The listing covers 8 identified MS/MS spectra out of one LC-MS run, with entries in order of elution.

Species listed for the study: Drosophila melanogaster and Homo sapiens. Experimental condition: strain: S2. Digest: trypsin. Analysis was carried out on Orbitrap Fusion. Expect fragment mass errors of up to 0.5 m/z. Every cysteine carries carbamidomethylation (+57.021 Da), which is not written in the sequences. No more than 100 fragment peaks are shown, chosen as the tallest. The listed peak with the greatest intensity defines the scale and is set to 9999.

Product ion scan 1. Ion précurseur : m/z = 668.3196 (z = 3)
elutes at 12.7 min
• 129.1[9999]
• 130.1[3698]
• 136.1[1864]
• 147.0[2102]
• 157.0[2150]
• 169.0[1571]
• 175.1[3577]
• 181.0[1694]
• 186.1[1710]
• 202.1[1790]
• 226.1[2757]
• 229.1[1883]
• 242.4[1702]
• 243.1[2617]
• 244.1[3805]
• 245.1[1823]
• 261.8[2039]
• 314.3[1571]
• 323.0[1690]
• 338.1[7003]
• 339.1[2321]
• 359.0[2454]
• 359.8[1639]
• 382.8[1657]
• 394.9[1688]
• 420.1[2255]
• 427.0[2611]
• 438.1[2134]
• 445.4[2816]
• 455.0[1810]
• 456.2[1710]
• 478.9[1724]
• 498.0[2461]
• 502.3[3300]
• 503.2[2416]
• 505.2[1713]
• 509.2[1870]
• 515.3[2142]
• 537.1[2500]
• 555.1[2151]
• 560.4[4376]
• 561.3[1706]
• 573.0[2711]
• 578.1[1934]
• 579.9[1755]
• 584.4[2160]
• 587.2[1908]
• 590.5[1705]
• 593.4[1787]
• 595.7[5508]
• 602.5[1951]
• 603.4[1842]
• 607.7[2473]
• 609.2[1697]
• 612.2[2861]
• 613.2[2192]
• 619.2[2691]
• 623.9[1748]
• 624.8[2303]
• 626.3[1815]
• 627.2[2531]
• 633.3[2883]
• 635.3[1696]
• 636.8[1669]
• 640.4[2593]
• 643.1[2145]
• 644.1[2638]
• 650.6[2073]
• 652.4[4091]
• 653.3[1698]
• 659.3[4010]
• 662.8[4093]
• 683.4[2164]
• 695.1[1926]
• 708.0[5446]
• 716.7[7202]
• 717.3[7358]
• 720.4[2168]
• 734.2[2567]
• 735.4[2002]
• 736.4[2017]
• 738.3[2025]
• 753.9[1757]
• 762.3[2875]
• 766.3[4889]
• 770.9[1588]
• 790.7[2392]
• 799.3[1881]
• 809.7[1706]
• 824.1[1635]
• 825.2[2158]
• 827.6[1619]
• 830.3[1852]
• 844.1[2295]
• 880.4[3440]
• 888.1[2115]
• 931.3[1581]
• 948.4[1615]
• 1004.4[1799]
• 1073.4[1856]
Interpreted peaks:
ion	m/z
y1 +R	175.1
y6	633.3
y7 +E	762.3
y11++	560.4
y12++ +A	595.7
y13++ +L	652.4
y14++ +E	717.3
y15++ +V	766.3
y17++ +NN	880.4
b3 +GGE	244.1
Match: GGENNVELAN[+0.9840]GGKESTGNVR - 0.90

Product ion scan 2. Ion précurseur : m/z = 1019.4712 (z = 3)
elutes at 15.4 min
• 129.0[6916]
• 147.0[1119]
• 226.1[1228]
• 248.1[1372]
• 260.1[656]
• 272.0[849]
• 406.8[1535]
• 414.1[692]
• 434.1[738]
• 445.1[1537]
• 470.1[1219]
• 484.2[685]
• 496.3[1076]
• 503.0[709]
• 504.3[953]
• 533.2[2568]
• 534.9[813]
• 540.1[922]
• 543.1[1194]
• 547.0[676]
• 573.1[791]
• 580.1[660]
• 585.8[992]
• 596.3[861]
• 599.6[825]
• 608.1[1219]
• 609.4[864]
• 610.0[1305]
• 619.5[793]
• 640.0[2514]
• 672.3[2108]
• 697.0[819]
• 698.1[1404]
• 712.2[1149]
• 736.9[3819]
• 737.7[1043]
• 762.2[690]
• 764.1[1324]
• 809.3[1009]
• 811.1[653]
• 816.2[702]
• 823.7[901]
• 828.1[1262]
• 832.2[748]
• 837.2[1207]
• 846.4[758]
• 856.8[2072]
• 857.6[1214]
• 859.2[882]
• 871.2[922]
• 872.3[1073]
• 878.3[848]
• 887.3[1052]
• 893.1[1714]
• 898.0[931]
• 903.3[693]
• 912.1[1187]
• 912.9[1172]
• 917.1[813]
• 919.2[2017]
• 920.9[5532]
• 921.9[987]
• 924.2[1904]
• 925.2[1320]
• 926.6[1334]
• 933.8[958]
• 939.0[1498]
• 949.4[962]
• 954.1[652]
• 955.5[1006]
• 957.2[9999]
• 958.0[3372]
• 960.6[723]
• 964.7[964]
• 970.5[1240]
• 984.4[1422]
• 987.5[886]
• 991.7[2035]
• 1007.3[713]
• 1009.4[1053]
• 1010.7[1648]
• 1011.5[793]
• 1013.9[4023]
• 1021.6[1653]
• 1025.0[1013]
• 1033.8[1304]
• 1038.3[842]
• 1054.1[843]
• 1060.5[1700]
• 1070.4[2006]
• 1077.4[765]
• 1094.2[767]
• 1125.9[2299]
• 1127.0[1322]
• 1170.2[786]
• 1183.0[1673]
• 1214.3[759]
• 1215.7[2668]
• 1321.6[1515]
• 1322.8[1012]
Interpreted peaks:
ion	m/z
y1 +K	147.0
y2 +T	248.1
y5 +ATL	533.2
y8 +ALD	832.2
y12	1215.7
y14++ +EK	736.9
y16+++ +ED	573.1
y18++ +NH	984.4
y26+++	957.2
b4	414.1
b5 +E	543.1
b6 +E	672.3
b15++	856.8
b16++ +K	920.9
y1-H2O	129.0
b10-H2O or y20++	1070.4
y24++ or b12-H2O	1321.6
Match: ADVKEEDEGDNHEDEKPQASALDATLTK via the M+1 peak - 0.99

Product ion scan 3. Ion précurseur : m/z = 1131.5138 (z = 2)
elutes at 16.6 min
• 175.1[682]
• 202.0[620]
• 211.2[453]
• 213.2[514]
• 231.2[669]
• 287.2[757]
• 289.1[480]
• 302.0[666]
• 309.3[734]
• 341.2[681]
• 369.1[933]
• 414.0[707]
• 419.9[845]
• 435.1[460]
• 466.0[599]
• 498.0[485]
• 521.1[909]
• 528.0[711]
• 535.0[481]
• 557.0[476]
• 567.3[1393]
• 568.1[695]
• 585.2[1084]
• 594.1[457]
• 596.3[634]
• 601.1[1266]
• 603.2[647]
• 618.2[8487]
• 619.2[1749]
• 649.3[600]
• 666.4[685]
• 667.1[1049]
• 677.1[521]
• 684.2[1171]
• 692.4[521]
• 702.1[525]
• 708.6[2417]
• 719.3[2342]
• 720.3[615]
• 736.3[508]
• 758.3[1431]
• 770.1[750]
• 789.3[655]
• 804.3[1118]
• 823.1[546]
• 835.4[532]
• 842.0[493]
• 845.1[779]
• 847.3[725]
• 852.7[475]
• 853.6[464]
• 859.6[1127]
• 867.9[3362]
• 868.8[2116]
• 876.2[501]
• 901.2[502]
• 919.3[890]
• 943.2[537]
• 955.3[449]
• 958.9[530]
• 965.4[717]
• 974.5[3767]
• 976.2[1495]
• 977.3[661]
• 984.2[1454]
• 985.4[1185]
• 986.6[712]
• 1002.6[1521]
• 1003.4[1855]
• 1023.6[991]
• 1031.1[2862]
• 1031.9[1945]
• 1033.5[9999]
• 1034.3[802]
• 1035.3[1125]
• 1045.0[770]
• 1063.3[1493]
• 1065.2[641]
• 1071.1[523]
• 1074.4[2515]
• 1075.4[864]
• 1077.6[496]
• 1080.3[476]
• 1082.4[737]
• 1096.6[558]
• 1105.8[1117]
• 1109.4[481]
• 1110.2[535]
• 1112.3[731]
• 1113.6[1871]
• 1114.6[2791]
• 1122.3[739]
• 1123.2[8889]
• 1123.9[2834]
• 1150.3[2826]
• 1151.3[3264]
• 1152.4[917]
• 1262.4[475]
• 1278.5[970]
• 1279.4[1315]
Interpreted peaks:
ion	m/z
y1 +R	175.1
y2 +N	289.1
y3 +M	419.9
y4 +T	521.1
y5 +P	618.2
y6 +T	719.3
y8 +SL	919.3
y9 +G	976.2
y10 +S	1063.3
y11 +S	1150.3
y12 +Q	1278.5
y16++	867.9
y19++ +GPN[+0.9840]	1002.6
y20++ +G	1031.1
y21++ +S	1074.4
b2 +NS	202.0
b6	528.0
b7 +G	585.2
b8 +V	684.2
b9 +Y	847.3
b10 +H	984.2
b11 +Q	1112.3
y5-NH3	601.1
y6-NH3	702.1
y8-H2O	901.2
b7-NH3	568.1
b8-NH3	667.1
a7	557.0
prec-NH3++	1123.2
y5 M+1	619.2
y6 M+1	720.3
y9 M+1	977.3
Match: NSGGPN[+0.9840]GVYHQSSGSLTPTMNR - 0.98

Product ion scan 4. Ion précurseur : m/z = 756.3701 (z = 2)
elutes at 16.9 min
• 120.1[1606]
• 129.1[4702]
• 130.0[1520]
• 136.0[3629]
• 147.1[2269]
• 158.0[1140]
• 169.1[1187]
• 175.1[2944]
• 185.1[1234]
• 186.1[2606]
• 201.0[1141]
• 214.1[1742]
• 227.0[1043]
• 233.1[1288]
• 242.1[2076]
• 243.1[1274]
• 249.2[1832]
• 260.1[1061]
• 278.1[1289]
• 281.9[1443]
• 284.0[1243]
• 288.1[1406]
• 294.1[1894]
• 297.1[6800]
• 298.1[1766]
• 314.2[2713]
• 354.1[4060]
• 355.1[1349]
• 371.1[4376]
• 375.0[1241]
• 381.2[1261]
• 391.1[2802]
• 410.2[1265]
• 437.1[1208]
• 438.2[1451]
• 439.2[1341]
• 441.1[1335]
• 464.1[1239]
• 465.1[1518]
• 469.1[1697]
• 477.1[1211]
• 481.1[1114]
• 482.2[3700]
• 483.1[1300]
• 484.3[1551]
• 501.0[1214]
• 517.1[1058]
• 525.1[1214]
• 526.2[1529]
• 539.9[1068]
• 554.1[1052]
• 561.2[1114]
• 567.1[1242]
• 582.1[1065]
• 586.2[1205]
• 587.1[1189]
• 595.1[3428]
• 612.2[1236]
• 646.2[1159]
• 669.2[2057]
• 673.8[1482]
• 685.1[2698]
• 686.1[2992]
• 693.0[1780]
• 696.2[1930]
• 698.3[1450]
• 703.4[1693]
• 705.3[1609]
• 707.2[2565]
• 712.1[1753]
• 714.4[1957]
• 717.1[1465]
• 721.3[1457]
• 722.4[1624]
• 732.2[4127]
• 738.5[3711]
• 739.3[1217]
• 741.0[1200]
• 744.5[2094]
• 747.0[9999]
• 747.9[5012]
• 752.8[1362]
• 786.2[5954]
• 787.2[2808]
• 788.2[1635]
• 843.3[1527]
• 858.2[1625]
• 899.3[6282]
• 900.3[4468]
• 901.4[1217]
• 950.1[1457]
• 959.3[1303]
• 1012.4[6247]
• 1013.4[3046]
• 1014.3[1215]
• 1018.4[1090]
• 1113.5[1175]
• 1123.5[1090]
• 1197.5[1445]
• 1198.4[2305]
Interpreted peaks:
ion	m/z
y1 +K	147.1
y2 +F	294.1
y3 +S	381.2
y4 +G	438.2
y5 +S	525.1
y6 +C	685.1
y7 +T	786.2
y8 +I	899.3
y9 +I	1012.4
y11 +GQ	1197.5
b2 +QG	186.1
b3 +Q	314.2
b4 +G	371.1
b6 +QI	612.2
y1-H2O	129.1
b2-NH3	169.1
b3-NH3	297.1
b4-NH3	354.1
b5-H2O	481.1
b5-NH3	482.2
b6-NH3	595.1
a2	158.0
prec-H2O++	747.0
Imm-F	120.1
b4-NH3 M+1	355.1
b5-NH3 M+1	483.1
y7 M+1	787.2
y8 M+1	900.3
y9 M+1	1013.4
Match: QGQGQIITCSGSFK via the M+1 peak - 0.99

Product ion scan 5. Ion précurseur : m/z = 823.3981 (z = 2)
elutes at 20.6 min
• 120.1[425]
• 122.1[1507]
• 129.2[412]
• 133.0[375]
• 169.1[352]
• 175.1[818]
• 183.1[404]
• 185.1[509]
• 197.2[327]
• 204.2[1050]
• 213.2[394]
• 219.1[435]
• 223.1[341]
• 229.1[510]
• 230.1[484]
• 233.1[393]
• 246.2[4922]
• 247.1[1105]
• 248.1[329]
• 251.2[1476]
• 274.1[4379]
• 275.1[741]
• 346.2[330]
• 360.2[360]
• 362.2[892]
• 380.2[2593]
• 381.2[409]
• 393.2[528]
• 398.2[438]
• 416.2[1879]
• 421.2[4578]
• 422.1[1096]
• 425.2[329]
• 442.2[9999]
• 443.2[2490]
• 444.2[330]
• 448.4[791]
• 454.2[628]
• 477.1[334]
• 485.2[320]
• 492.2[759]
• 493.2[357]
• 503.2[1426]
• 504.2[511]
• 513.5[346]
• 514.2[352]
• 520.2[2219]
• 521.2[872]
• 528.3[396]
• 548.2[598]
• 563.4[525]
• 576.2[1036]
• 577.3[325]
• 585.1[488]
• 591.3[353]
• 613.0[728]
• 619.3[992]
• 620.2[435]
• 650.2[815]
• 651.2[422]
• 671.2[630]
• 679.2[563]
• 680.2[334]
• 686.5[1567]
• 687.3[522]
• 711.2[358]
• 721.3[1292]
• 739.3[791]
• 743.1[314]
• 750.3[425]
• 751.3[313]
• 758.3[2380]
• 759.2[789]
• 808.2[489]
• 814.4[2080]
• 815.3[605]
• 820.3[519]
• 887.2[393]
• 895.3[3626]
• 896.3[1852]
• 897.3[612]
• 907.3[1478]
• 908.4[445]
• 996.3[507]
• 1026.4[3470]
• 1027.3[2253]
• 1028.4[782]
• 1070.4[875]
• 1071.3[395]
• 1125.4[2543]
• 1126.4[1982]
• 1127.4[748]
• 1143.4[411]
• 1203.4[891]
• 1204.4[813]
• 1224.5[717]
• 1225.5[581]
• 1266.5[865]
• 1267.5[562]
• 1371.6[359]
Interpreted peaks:
ion	m/z
y1 +R	175.1
y4 +PVA	442.2
y6 +ND	671.2
y7 +S	758.3
y7++	380.2
y8 +H	895.3
y9 +M	1026.4
y10 +V	1125.4
y11 +V	1224.5
y12++ +F	686.5
b2 +CI	274.1
b3 +F	421.2
b4 +V	520.2
b5 +V	619.3
b6 +M	750.3
b10	1203.4
y2-NH3	229.1
y4-NH3	425.2
b9-H2O	1070.4
a1	133.0
a3	393.2
a4	492.2
a5	591.3
y2 or a2	246.2
Imm-F	120.1
b3 M+1	422.1
y4 M+1	443.2
b4 M+1	521.2
b5 M+1	620.2
y7 M+1	759.2
y8 M+1	896.3
y9 M+1	1027.3
y10 M+1	1126.4
b10 M+1	1204.4
y11 M+1	1225.5
Match: CIFVVMHSNDPVAR via the M+1 peak - 0.90

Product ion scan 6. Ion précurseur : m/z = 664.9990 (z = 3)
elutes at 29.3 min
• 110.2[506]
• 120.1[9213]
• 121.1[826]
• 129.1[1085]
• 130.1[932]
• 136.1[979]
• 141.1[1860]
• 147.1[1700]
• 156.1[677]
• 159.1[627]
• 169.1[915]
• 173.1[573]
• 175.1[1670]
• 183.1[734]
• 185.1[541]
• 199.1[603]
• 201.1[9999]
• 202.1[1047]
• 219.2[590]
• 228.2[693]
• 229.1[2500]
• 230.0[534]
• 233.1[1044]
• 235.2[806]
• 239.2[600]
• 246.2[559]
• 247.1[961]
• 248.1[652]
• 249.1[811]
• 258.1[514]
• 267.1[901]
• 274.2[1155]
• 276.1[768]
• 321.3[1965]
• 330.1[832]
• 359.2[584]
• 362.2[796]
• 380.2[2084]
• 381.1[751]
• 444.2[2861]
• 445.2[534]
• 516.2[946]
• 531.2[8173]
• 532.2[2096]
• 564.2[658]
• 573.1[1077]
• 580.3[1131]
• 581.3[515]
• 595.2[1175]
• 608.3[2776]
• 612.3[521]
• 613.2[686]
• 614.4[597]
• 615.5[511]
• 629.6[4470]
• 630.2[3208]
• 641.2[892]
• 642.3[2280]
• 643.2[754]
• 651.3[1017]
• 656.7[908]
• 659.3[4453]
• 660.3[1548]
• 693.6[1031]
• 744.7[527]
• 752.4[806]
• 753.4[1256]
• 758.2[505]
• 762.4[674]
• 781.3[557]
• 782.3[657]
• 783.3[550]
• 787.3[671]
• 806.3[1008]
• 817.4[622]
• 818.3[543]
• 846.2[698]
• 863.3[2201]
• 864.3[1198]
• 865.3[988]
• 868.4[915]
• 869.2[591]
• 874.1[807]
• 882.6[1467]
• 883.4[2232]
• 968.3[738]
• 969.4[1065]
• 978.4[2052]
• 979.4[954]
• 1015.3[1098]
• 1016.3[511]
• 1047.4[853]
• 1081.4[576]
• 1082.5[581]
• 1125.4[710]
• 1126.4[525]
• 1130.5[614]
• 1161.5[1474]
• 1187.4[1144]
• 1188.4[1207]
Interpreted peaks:
ion	m/z
y1 +R	175.1
y2 +V	274.2
y4 +GL	444.2
y5 +S	531.2
y6 +Q	659.3
y6++	330.1
y7 +F	806.3
y8 +G	863.3
y9 +N[+0.9840]	978.4
y10 +F	1125.4
y12++ +PY	693.6
y15++ +LEH	883.4
b2 +DI	229.1
b5 +LEH	608.3
b7 +PY	868.4
b8 +F	1015.3
b9 +N[+0.9840]	1130.5
b10 +G	1187.4
y6-NH3	642.3
y15-H2O++	874.1
a2	201.1
a5	580.3
Imm-F	120.1
Imm-Y	136.1
y4 M+1	445.2
y5 M+1	532.2
y6-NH3 M+1	643.2
y6 M+1	660.3
y8 M+1	864.3
b7 M+1	869.2
y9 M+1	979.4
b8 M+1	1016.3
y10 M+1	1126.4
Match: DILEHPYFN[+0.9840]GFQSGLVR - 0.98

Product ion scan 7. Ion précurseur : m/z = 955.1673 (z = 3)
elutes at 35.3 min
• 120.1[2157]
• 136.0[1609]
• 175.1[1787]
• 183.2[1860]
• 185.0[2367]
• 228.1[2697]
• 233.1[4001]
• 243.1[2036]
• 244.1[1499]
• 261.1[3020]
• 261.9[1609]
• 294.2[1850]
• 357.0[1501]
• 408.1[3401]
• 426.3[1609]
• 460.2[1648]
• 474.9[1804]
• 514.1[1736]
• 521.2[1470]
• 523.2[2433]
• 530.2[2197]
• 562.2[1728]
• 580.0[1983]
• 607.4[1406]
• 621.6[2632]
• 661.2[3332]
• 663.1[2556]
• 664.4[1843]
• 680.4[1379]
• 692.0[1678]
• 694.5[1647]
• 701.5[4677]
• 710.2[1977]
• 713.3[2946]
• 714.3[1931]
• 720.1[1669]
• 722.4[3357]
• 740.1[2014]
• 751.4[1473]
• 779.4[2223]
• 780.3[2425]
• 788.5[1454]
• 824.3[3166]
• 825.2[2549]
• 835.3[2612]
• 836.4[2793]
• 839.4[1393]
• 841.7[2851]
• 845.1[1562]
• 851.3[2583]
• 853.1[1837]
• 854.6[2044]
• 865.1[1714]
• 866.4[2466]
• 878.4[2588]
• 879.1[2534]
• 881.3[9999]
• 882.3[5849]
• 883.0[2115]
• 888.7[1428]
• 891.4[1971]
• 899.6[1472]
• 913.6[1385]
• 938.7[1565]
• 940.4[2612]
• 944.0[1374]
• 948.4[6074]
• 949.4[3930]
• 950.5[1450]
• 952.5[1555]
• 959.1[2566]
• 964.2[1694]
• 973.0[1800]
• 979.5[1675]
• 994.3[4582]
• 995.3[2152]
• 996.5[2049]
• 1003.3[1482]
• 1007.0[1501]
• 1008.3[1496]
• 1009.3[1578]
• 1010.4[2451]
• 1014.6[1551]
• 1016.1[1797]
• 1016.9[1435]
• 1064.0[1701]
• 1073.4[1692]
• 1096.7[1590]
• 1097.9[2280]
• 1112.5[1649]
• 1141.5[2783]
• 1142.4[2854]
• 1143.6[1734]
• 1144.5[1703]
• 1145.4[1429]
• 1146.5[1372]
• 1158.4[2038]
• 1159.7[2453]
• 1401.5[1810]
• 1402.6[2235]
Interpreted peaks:
ion	m/z
y1 +R	175.1
y4 +NQL	530.2
y5 +M	661.2
y6 +Y	824.3
y7 +G	881.3
y8 +L	994.3
y9 +F	1141.5
y11 +PY	1401.5
y11++	701.5
y17++	1014.6
b2 +VQ	228.1
b3 +E	357.0
b7	835.3
b8 +L	948.4
b9++ +P	523.2
b14++	780.3
b13-H2O++	722.4
Imm-F	120.1
Imm-Y	136.0
y7 M+1	882.3
b8 M+1	949.4
y8 M+1	995.3
Match: VQEIIHDLPLTTTPYFLGYMNQLR via the M+1 peak - 0.99

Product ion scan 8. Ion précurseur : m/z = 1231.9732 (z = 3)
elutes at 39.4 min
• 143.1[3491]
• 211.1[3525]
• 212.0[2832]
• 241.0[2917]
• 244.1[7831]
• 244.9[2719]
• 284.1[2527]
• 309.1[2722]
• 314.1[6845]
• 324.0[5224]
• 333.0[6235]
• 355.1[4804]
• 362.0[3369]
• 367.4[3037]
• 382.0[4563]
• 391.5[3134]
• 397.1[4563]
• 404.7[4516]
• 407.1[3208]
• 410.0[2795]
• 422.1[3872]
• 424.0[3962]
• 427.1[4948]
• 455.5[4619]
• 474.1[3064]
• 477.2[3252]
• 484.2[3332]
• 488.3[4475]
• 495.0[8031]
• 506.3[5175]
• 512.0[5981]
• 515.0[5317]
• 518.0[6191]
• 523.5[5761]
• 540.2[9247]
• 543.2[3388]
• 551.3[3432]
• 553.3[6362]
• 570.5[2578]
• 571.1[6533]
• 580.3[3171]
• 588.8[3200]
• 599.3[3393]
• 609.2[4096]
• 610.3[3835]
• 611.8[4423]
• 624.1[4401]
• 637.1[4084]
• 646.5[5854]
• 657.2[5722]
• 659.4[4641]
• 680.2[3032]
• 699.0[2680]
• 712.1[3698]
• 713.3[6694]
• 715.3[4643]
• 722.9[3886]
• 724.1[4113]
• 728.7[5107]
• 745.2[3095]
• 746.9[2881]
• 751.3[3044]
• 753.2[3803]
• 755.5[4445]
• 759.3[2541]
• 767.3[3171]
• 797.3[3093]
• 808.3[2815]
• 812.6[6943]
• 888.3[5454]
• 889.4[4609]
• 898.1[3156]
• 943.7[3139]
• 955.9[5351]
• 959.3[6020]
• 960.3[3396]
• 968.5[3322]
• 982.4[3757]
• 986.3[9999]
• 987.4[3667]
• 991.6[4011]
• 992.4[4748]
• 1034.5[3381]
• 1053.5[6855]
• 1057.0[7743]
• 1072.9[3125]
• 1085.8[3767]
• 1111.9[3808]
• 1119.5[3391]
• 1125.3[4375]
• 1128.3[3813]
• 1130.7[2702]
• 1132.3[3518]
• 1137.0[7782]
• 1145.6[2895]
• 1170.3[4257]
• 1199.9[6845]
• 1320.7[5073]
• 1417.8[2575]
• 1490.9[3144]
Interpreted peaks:
ion	m/z
y3 +SVK	333.0
y7	759.3
y8 +E	888.3
y9 +A	959.3
y14	1417.8
y19++	955.9
b3 +ANQ	314.1
b4 +L	427.1
b5 +I	540.2
b9	986.3
b19++	1053.5
b4-NH3	410.0
y9 M+1	960.3
b9 M+1	987.4
Match: ANQLITEDTPIDIINMPIIVADNGTAAELNQASVK via the M+1 peak - 0.85 or something unlisted - 0.15